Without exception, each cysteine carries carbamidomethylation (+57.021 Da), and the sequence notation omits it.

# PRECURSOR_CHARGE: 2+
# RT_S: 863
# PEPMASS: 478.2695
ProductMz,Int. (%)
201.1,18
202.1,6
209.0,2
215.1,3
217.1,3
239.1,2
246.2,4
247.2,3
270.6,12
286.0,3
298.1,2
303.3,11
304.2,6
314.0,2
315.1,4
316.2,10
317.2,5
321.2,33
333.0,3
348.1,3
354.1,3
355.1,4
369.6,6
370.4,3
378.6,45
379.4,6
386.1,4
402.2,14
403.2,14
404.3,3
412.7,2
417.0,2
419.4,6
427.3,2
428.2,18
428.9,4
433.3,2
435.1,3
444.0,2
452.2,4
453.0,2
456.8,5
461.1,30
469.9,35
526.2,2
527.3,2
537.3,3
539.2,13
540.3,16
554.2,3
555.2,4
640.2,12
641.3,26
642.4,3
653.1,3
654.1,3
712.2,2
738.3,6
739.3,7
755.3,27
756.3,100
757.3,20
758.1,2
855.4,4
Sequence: TVDTHVKR - 99%
Modified residues: none; Theoretical neutral mass: 954.5247 Da; Share of listed intensity explained: 36%; Bonds covered: 6 of 7; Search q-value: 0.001; Source protein: Transcriptional regulatory protein ResD (resD, P35163); Location: 202-209; Neutral mass: 954.524 Da
Marked peaks: y6++ (378.6), y5++ (321.2), y6+ (755.3), y7++ (428.2), b2+ (201.1), y3+ (402.2), y4+ (539.2), y5+ (640.2), y4++ (270.6), y2+ (303.3), b3+ (316.2), b5+ (554.2), b6+ (653.1), b4+ (417.0), b3-H2O+ (298.1)

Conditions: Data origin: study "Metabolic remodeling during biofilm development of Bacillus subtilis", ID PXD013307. Derived from Bacillus subtilis subsp. subtilis NCIB 3610 = ATCC 6051 = DSM 10. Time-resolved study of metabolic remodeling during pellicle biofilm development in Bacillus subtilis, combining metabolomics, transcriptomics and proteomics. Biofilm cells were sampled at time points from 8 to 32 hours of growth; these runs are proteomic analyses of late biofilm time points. Conditions of this sample: strain: NCIB 3610; material: pellicle biofilm cells; time: 32 h. For digestion, trypsin was used. Fragmentation | HCD. Low-resolution MS/MS; allow 0.5 m/z on fragment masses.